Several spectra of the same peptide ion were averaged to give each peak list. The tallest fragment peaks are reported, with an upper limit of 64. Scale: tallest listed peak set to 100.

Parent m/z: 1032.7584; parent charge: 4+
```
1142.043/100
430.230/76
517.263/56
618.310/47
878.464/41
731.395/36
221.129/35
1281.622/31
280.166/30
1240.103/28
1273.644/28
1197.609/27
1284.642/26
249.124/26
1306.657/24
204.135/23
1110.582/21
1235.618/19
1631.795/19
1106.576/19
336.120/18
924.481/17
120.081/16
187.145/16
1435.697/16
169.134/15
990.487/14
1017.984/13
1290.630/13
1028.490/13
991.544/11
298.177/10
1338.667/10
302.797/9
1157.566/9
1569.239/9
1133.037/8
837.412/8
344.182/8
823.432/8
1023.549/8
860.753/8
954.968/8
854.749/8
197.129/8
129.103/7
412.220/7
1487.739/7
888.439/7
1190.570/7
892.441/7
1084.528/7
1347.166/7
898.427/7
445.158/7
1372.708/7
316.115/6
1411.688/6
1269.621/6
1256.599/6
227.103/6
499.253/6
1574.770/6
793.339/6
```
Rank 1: TFMETPLAHPQRGEAELASTDPVTIEAEDLFITSPEGK
Confidence in the match: 99%
Could also be: nothing close
PTMs: none | Calculated monoisotopic mass: 4127.0045 Da
Annotated peaks:
```
1142.043/100 [b_21^2+]
430.230/76 [y_4]
517.263/56 [y_5]
618.310/47 [y_6]
878.464/41 [y_8]
731.395/36 [y_7]
221.129/35 [a_2]
1281.622/31 [b_24-H2O^2+]
280.166/30 [int PVT-H2O]
1240.103/28 [b_23^2+]
1273.644/28 [?]
1197.609/27 [?]
1284.642/26 [?]
249.124/26 [b_2]
1306.657/24 [y_12]
204.135/23 [y_2]
1110.582/21 [?]
1235.618/19 [y_11]
1631.795/19 [?]
1106.576/19 [y_10]
336.120/18 [?]
924.481/17 [?]
120.081/16 [imm(F)]
187.145/16 [?]
1435.697/16 [y_13]
169.134/15 [int PV-CO]
990.487/14 [b_18^2+]
1017.984/13 [?]
1290.630/13 [b_24^2+]
1028.490/13 [b_9]
991.544/11 [y_9]
298.177/10 [int PVT]
1338.667/10 [b_25-NH3^2+]
302.797/9 [?]
1157.566/9 [?]
1569.239/9 [b_29^2+]
1133.037/8 [b_21-H2O^2+]
837.412/8 [?]
344.182/8 [int TIE]
823.432/8 [?]
1023.549/8 [?]
860.753/8 [b_24^3+]
954.968/8 [b_17^2+]
854.749/8 [?]
197.129/8 [int PV]
129.103/7 [y_1-H2O]
412.220/7 [y_4-H2O]
1487.739/7 [?]
888.439/7 [?]
1190.570/7 [b_22^2+]
892.441/7 [?]
1084.528/7 [b_20^2+]
1347.166/7 [b_25^2+]
898.427/7 [b_16^2+]
445.158/7 [int EAED]
1372.708/7 [?]
316.115/6 [int AED]
1411.688/6 [b_26^2+]
1269.621/6 [?]
1256.599/6 [?]
227.103/6 [int PE]
499.253/6 [y_5-H2O]
1574.770/6 [?]
793.339/6 [?]
```

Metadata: Sample organism: Escherichia coli. The method of fragmentation was HCD.